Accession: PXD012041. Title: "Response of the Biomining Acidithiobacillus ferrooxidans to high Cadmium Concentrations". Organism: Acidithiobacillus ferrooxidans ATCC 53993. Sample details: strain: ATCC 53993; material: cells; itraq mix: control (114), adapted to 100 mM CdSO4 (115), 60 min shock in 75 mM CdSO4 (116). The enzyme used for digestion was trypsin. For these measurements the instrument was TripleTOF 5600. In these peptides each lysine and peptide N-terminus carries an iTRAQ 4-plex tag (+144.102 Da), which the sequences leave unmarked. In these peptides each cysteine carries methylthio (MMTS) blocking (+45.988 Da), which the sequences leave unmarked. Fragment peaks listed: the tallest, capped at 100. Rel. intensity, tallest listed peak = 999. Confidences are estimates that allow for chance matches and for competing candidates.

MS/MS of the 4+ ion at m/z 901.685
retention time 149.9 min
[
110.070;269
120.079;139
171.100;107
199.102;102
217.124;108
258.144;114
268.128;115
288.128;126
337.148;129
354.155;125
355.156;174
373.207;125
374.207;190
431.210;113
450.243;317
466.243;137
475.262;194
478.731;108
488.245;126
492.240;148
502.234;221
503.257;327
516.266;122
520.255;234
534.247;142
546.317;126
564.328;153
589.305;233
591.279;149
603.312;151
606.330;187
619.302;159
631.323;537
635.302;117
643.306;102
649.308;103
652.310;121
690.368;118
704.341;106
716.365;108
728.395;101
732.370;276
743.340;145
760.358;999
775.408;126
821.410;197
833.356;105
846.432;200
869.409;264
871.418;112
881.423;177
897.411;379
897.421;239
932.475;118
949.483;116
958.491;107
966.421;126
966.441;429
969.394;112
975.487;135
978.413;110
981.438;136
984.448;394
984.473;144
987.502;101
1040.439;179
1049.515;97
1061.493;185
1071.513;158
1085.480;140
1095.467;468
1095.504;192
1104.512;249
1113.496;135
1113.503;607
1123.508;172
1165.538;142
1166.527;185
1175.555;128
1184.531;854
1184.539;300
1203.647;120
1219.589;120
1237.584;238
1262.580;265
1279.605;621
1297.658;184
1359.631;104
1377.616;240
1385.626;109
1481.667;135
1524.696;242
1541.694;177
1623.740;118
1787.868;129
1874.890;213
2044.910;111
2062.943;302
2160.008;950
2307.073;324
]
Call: TQEQEHSEAIFPTSSFVFDSAEEAADRFAGR
Match confidence: confident
Mods: only the fixed ones
Intensity explained: 52%
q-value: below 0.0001
Source protein: O-succinylhomoserine sulfhydrylase (metZ, A0A2W1K030)
Location: 28-58
Stretches of unproven order: T1-E3, P12-T13, F16-V17, F18-D19, S20-R27, F28-R31
Assigned peaks: {"760.358": "b5", "2160.008": "y20", "1184.531": "b9", "1279.605": "y12", "631.323": "b4", "1095.467": "b8-H2O", "966.441": "b7-H2O", "984.448": "b7", "503.257": "b3", "2307.073": "y21", "450.243": "y4", "732.370": "a5", "110.070": "Imm-H", "1262.580": "y12-NH3", "1104.512": "y10-NH3", "1524.696": "b12-NH3", "1377.616": "y13-NH3", "897.421": "b6", "1237.584": "y23-NH3²⁺", "1874.890": "y17", "846.432": "y8-NH3", "475.262": "a3", "1166.527": "b9-H2O", "1541.694": "y14", "1071.513": "y20-H2O²⁺", "743.340": "b5-NH3", "120.079": "Imm-F", "981.438": "y18²⁺", "1113.496": "b8", "1787.868": "y16", "1175.555": "y11-NH3", "488.245": "y9-NH3²⁺", "1623.740": "y15-NH3", "2044.910": "y19-H2O", "704.341": "y6-NH3", "649.308": "b10²⁺"}